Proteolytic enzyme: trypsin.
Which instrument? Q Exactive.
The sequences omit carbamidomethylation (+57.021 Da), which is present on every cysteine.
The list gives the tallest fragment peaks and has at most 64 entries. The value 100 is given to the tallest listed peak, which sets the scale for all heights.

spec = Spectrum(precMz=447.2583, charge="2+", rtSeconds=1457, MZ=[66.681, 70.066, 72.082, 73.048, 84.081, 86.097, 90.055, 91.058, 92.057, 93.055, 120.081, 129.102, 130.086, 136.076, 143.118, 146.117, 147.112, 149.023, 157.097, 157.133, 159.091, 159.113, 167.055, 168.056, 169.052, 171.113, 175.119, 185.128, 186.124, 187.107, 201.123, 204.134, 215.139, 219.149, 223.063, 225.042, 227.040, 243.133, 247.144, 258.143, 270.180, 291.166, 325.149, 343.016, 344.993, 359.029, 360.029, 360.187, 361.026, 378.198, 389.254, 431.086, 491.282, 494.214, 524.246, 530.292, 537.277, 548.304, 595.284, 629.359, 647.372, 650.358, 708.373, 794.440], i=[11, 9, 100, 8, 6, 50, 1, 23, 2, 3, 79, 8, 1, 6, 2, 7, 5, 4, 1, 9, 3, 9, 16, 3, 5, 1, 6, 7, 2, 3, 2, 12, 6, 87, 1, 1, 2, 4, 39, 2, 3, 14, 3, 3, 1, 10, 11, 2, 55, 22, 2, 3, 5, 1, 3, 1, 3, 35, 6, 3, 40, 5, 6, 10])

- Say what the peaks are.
  Imm-V (72.082) | a2 (219.149) | Imm-F (120.081) | Imm-L/I (86.097) | y7 (647.372) | b2 (247.144) | y6 (548.304) | y4 (378.198) | y3 (291.166) | y2 (204.134) | y8 (794.440) | y1-H2O (129.102) | Imm-K-NH3 (84.081) | y5 (491.282) | y1 (147.112) | y7-H2O (629.359) | y2-NH3 (187.107) | int. VGI (270.180) | int. GI-CO (143.118) | y2-H2O (186.124) | int. IS (201.123) | y4-H2O (360.187) | int. GIS (258.143) | y6-H2O (530.292) | int. VG (157.097) | y1-NH3 (130.086) | int. GI (171.113)

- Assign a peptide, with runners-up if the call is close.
  * VFVGISSGK | 0.99

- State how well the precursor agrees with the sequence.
  Calculated m/z: 447.2582; error: +0.3 ppm.

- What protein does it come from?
  F5/8 type C domain protein (MXAN_0542, Q1DEW2), residues 116 to 124.

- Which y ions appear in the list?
  y1, y2, y3, y4, y5, y6, y7 and y8.

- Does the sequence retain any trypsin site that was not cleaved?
  No missed cleavages.